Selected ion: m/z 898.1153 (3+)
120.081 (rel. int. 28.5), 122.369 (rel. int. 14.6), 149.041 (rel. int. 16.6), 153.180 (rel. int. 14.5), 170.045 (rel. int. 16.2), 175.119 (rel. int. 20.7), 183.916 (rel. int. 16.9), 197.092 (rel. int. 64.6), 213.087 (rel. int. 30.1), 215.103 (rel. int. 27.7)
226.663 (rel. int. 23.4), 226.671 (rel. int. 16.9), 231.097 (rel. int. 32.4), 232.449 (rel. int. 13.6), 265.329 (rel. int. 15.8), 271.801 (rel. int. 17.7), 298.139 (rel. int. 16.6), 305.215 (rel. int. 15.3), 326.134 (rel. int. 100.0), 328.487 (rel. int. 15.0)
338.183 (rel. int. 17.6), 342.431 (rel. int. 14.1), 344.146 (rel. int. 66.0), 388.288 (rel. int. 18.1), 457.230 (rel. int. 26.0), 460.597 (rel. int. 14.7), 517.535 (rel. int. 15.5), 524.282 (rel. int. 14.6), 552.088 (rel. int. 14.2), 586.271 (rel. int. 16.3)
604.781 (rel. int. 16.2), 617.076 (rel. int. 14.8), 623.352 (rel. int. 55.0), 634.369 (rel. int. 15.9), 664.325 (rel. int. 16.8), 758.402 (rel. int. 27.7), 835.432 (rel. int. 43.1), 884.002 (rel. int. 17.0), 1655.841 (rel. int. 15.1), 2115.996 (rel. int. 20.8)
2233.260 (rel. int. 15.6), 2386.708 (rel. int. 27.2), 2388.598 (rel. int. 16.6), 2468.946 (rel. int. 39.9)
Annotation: 175.119 (y1); 197.092 (b2-H2O); 213.087 (internal PD); 215.103 (b2); 231.097 (internal TE); 305.215 (tag ion); 326.134 (b3-H2O); 338.183 (y2); 344.146 (b3); 457.230 (b4); 524.282 (y4); 586.271 (b5); 623.352 (y5); 634.369 (y8 2+); 758.402 (y10 2+); 835.432 (y7)
Assignment: [Acetyl]-ATELEYESVLC[Methylthio]VK[TMTpro]PDVSVYR
ID confidence: 99%
Formula: C113[13C]7H191N25[15N]2O38S2
Precursor error: -8.2 ppm
Explained intensity: 53%
Cleavages seen: 11 of 19
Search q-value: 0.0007
Residues the ladder does not order: A1-T2, Y6-L10, C11-V12, P14-D15, S17-V18

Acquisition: In terms of species, the sample is from Homo sapiens. The sample: strain: LNCaP; material: nuclear lysate. Proteolytic enzyme: trypsin. Tandem mass spectra were obtained on Orbitrap Exploris 480 by means of HCD fragmentation.